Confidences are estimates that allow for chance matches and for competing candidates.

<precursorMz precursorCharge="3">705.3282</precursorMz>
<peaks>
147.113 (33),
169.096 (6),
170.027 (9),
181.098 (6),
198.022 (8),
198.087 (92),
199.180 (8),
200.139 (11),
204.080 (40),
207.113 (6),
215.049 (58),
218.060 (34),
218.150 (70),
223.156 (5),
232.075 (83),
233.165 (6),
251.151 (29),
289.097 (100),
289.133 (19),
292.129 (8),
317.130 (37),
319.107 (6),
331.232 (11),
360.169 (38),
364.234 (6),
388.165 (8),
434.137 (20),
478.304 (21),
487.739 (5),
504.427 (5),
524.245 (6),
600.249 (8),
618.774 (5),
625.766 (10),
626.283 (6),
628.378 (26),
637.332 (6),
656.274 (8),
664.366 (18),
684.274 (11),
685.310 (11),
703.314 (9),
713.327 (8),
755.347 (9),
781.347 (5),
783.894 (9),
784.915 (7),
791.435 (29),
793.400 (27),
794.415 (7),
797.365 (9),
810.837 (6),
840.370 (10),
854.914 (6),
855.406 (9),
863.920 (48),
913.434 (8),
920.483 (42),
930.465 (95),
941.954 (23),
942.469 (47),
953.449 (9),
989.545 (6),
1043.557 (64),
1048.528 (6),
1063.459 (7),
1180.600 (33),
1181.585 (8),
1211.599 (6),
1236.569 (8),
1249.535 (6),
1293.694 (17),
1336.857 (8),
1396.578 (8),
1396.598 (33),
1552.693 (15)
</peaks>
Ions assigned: y1 +K = 147.11, y2 +A = 218.15, y3 +I = 331.23, y4 +F = 478.30, y6 +GE = 664.37, y7 +E = 793.40, y8 +H = 930.47, y9 +I = 1043.56, y10 +H = 1180.60, y11 +L = 1293.69, y14 2+ +GTD = 783.89, y15 2+ +C(cam) = 863.92, y16 2+ +V = 913.43, y17 2+ +G = 941.95, b2 +AC(cam) = 232.08, b3 +G = 289.10, b4 +V = 388.17, y2-H2O = 200.14, y15-H2O 2+ = 854.91, y15-NH3 2+ = 855.41, a2 = 204.08, a4 = 360.17, C(cam)G internal = 218.06, LH-CO internal = 223.16, LH internal = 251.15, C(cam)GV internal = 317.13, C(cam)GT internal = 319.11, LHI internal = 364.23, C(cam)GTD internal = 434.14
Candidate: AC(cam)GVC(cam)GTDLHIHEGEFIAK - 99%
Modified residues: carbamidomethylation on C2 and carbamidomethylation on C5 | Chemical formula: C90H140N26O29S2 | Precursor mass error: -4.4 ppm | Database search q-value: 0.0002 | Protein's organism: Verticillium dahliae | Residues whose order the peaks leave open: A1-C2, G6-D8, G14-E15

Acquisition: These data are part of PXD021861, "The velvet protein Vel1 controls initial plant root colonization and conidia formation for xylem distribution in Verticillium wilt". This sample is of Verticillium dahliae JR2 origin. Recorded for this sample: strain: JR2; material: mycelium; medium: potato dextrose medium; time: 72 h growth; extract: GFP-Trap affinity pull-down. The peptides result from digestion with trypsin. Measurements were performed with Q Exactive HF as the instrument. Fragments with a clear isotope pattern were recalculated as singly charged ions.